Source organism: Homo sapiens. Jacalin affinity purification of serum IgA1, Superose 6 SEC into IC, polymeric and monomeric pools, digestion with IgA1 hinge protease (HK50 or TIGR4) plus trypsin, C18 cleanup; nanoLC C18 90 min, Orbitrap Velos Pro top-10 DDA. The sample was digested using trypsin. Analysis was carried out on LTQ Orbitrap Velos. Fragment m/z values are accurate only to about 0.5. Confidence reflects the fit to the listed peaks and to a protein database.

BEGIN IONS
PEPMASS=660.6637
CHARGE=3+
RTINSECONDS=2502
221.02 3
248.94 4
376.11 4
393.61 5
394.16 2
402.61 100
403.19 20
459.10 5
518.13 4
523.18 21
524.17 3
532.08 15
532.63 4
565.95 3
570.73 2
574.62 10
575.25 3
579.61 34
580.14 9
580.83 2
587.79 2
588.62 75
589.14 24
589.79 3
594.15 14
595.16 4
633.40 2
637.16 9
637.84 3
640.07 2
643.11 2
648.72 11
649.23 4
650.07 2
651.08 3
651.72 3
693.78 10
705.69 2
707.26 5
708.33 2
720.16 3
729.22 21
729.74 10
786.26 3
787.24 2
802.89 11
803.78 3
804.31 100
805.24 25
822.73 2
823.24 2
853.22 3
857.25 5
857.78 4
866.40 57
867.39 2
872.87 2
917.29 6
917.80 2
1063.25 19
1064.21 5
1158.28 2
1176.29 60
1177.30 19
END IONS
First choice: TFSCMVGHEALPLAFTQK, probability 0.99
PTMs: none | Monoisotopic mass: 1978.9645 Da | Share of listed intensity explained: 80% | Peptide ends: one end was not made by the enzyme | Order not fixed by the main ion series: T1-F2, S3-A10, Q17-K18
Annotation:
mz,ion
221.02,a2
248.94,b2
376.11,y3
402.61,y7²⁺
459.10,y8²⁺
523.18,y4
524.17,y4 isotope
532.08,b10²⁺
579.61,b11-H2O²⁺
588.62,b11²⁺
594.15,y5
595.16,y5 isotope
637.16,b12²⁺
651.08,b6-H2O
693.78,b13²⁺
707.26,y6
708.33,y6 isotope
720.16,b14-H2O²⁺
729.22,b14²⁺
786.26,y7-H2O
802.89,b15²⁺
804.31,y7
805.24,y7 isotope
853.22,b16²⁺
857.25,y16-H2O²⁺
866.40,y16²⁺
1063.25,b10
1064.21,b10 isotope
1176.29,b11
1177.30,b11 isotope